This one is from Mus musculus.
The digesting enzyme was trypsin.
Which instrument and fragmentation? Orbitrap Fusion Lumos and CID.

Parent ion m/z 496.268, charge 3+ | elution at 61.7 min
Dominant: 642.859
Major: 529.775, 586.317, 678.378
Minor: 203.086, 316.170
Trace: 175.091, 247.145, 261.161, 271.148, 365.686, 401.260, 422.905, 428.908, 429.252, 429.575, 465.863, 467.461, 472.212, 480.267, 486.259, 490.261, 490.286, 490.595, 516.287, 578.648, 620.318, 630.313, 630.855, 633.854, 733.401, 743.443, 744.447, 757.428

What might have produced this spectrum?
MALLSQLYHSPAR (confidence 99%)

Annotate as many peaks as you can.
a(2) = 175.091, b(2) = 203.086, b(3) = 316.170, y(6)(2+) = 365.686, a(4) = 401.260, y(11)(3+) = 428.908, b(4) = 429.252, y(8)(2+) = 486.259, prec-H2O(3+) = 490.261, prec-NH3(3+) = 490.595, b(5) = 516.287, y(9)(2+) = 529.775, y(10)(2+) = 586.317, y(11)-H2O(2+) = 633.854, y(11)(2+) = 642.859, y(12)(2+) = 678.378, b(7) = 757.428